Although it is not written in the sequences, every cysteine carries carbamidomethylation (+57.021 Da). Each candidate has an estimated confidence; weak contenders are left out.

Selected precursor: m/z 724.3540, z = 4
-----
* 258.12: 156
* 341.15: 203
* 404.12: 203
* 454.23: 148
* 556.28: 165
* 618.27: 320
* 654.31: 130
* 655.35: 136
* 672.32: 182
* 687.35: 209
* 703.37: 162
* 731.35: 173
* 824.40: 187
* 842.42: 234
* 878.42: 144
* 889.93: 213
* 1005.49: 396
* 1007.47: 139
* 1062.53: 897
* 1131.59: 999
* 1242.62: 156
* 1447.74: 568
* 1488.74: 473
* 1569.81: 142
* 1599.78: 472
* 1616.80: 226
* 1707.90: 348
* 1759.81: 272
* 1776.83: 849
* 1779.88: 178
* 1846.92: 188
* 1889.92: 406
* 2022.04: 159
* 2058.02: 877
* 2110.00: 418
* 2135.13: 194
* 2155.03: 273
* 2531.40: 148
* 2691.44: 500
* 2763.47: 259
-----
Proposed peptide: EQTLEAIGYICQDIEPEHLVSHANK
ID confidence: probable, 90%
Modifications: only the fixed ones
Chemical formula: C125H196N34O43S
Theoretical neutral mass: 2893.3916 Da
Protein match: Importin N-terminal domain-containing protein (NEMVEDRAFT_v1g182805, A7RWP4)
Residues: 147-171
Observed mass: 2893.387 Da
Stretches of unproven order: E1-A6, D13-E15, P16-L19, S21-K25
Marked peaks:
m/z 556.28: y5
m/z 655.35: y6 +V
m/z 1131.59: y10
m/z 1488.74: y13 +DIE
m/z 1616.80: y14 +Q
m/z 1776.83: y15 +C
m/z 1889.92: y16 +I
m/z 2110.00: y18 +GY
m/z 672.32: b6
m/z 842.42: b8 +IG
m/z 1005.49: b9 +Y
m/z 1242.62: y11-H2O
m/z 1599.78: y14-NH3
m/z 1759.81: y15-NH3
m/z 341.15: b3-H2O
m/z 454.23: b4-H2O
m/z 654.31: b6-H2O
m/z 404.12: int. CQD

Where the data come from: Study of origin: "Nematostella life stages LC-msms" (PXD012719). Species: Nematostella vectensis. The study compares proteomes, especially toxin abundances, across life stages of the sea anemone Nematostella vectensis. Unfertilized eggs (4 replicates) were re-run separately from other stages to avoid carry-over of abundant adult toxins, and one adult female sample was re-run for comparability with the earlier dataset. enzyme=trypsin. What were the spectra measured on? Q Exactive. These are deconvoluted peaks, so an ion of higher charge, the precursor included, can appear at its 1+ m/z.